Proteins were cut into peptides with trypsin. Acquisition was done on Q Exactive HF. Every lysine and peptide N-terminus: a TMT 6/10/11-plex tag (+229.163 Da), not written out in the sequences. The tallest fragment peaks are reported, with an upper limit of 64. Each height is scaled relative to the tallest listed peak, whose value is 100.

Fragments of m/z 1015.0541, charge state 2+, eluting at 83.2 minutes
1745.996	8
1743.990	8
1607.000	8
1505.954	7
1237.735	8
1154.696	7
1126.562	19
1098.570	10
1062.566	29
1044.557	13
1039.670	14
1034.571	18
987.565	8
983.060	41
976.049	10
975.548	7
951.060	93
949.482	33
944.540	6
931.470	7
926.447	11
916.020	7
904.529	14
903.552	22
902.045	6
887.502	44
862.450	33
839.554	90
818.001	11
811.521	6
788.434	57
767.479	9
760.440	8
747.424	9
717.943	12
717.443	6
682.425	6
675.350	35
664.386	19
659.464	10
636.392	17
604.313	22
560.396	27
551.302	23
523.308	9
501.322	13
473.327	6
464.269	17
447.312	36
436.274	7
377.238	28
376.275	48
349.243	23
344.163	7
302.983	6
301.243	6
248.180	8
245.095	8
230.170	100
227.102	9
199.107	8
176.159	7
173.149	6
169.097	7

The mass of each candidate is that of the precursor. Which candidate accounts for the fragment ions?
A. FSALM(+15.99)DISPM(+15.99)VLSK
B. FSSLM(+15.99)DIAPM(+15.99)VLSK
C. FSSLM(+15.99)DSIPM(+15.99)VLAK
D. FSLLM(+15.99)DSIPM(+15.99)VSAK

C. b and y ions with a match: 3 for A, 6 for B, 11 for C and 4 for D.

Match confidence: almost certain, 99%
Peaks accounted for: 230.170 intact tag | 344.163 internal-PM(+15.99)V | 349.243 a1 | 376.275 y1 | 377.238 b1 | 436.274 a2 | 447.312 y2 | 464.269 b2 | 523.308 a3 | 551.302 b3 | 560.396 y3 | 636.392 a4 | 659.464 y4 | 664.386 b4 | 747.424 b5-CH4SO | 839.554 y6-CH4SO | 862.450 b6-CH4SO | 903.552 y6 | 926.447 b6 | 949.482 b7-CH4SO | 983.060 p-CH4SO^2+ | 1039.670 y8-CH4SO | 1062.566 b8-CH4SO | 1098.570 a8 | 1126.562 b8 | 1154.696 y9-CH4SO